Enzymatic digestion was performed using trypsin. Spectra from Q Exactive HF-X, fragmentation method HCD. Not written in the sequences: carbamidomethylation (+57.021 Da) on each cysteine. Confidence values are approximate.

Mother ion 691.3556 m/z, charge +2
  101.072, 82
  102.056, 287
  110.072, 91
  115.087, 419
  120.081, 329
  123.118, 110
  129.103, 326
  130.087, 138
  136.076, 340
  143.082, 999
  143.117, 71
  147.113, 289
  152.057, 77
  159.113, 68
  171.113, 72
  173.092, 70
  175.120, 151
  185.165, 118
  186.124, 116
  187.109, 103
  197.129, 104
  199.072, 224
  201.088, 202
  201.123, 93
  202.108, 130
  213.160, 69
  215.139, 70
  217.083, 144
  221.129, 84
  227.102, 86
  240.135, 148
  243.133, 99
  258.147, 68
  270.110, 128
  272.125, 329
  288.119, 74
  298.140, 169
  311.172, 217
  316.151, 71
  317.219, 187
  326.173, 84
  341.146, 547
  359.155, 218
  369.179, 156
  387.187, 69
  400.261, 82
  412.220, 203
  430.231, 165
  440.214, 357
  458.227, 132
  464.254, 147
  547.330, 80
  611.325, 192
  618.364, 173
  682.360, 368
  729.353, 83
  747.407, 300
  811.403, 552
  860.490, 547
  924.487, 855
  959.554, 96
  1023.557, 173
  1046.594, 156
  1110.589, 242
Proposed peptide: AAESVIEAFM(ox)GLK
Confidence: good
Alternative assignments: AAESVLEAFM(ox)GLK (speculative)
Bonds covered: 10 of 12
Annotation (top candidate):
ion	m/z
y_1	147.11
y_3	317.22
y_4	464.25
y_5	611.33
y_6	682.36
y_7	811.40
y_8	924.49
y_9	1023.56
y_10	1110.59
b_2	143.08
b_3	272.13
b_4	359.16
b_5	458.23
y_1-H2O	129.10
y_1-NH3	130.09
y_6-CH4SO	618.36
y_7-CH4SO	747.41
y_8-CH4SO	860.49
y_9-CH4SO	959.55
y_10-CH4SO	1046.59
b_4-H2O	341.15
b_5-H2O	440.21
a_2	115.09
a_5	430.23
int(GL-CO)	143.12
int(SV-CO)	159.11
int(GL)	171.11
int(AE-CO)	173.09
int(VI-CO)	185.17
int(SV)	187.11
int(ES-H2O)	199.07
int(AE)	201.09
int(VI)	213.16
int(IE-CO)	215.14
int(ES)	217.08
int(IE)	243.13
int(AES-H2O)	270.11
int(AES)	288.12
int(ESV-H2O)	298.14
int(ESV)	316.15
int(AESV)	387.19
Imm-E	102.06
Imm-F	120.08